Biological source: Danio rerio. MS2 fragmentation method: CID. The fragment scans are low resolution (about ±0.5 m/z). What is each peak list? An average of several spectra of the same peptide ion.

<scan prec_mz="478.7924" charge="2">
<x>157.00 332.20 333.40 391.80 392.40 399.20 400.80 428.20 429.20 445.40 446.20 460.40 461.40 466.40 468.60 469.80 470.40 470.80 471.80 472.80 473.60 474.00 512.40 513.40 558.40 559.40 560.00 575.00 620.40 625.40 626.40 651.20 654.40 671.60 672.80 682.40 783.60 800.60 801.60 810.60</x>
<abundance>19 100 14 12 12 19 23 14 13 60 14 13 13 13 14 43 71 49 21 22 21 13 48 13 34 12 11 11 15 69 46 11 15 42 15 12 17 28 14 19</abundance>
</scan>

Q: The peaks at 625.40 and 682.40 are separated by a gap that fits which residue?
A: The gap is 57.00, which matches glycine (G), residue mass 57.02.

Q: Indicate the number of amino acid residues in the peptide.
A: Residues: 9.

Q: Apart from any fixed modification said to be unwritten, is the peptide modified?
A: No modification to report.

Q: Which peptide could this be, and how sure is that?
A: GVELLLGQK
Reliability: secure

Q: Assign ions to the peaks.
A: 332.20 y3; 445.40 y4; 558.40 y5; 671.60 y6; 800.60 y7; 400.80 y7^2+; 157.00 b2; 399.20 b4; 512.40 b5; 625.40 b6; 682.40 b7; 810.60 b8; 783.60 y7-NH3; 654.40 y6-NH3 or a7; 469.80 precursor-H2O^2+; 446.20 y4 iso1; 513.40 b5 iso1; 559.40 y5 iso1; 801.60 y7 iso1

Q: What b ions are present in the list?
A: b2, b4, b5, b6, b7 and b8.